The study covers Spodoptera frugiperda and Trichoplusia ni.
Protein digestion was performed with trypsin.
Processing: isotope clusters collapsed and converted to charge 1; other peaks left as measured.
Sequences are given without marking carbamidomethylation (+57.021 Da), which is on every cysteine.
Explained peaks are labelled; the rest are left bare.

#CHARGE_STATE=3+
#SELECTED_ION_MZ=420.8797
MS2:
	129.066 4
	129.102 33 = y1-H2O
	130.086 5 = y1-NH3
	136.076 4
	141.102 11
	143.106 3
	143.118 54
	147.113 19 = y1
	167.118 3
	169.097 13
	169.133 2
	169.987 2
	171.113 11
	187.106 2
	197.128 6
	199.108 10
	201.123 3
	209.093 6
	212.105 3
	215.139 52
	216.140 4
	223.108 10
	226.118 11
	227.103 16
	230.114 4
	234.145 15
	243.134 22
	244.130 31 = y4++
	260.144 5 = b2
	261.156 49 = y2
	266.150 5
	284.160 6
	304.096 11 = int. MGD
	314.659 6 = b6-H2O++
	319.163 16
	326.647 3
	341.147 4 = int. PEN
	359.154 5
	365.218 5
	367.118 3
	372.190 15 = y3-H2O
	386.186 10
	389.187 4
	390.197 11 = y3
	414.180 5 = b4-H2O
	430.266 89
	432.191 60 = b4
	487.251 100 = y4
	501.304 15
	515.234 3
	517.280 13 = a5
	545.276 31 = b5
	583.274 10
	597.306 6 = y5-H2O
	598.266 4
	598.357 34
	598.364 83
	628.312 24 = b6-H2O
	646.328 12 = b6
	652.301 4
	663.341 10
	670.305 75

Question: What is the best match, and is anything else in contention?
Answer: KMGDITQPENK
How sure: confident